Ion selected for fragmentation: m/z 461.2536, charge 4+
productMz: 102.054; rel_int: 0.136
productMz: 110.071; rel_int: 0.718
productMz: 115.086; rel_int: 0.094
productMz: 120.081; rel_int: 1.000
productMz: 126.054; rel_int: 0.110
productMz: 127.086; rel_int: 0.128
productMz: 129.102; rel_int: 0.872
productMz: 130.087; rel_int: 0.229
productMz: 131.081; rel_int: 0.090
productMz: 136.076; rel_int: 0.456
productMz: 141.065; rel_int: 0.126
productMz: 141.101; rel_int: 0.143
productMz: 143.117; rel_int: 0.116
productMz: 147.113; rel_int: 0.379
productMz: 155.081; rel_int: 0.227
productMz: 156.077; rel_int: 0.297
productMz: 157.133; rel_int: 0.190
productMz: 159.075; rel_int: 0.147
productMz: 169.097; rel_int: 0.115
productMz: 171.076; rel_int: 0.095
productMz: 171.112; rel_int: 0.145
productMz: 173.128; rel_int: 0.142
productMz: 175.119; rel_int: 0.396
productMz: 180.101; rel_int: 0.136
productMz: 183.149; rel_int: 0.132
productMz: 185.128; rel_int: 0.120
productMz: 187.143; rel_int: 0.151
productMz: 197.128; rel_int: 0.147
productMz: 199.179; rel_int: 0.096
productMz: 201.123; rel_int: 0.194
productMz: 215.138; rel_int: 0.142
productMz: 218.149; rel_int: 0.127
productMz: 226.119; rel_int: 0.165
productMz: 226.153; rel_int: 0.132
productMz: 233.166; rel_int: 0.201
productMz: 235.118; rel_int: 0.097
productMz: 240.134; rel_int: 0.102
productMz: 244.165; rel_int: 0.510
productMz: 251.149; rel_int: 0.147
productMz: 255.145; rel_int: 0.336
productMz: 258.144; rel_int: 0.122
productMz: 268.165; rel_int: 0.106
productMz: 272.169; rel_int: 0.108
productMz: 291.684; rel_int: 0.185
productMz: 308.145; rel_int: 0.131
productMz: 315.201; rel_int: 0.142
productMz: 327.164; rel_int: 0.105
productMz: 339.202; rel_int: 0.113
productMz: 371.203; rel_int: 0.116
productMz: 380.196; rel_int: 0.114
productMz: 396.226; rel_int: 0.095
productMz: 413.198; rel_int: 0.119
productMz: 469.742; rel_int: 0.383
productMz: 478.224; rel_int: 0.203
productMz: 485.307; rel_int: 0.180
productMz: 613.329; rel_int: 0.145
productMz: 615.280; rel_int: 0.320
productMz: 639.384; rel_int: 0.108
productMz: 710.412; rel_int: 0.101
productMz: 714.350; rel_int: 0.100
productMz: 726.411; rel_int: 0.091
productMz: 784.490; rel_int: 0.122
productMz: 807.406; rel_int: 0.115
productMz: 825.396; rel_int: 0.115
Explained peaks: 102.054 is imm. E; 110.071 is imm. H; 129.102 is y1-H2O; 130.087 is y1-NH3; 147.113 is y1; 226.119 is internal PAG; 226.153 is y2-H2O; 244.165 is y2; 268.165 is internal PGL; 291.684 is y6(2+); 315.201 is y3; 339.202 is internal PGLA; 413.198 is b7(2+); 469.742 is b8(2+); 485.307 is y5; 639.384 is y7; 710.412 is y8; 825.396 is b7
First choice: VKHEAMELPPAGPGLAPK (99%)
PTMs: none
Precursor mass error: -0.9 ppm
Measured neutral mass: 1840.985 Da
Order not fixed by the main ion series: V1-E7, G14-L15

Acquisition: Sample details: run type: standard. For these spectra the fragmentation method was HCD. These are synthetic peptides, not a digest.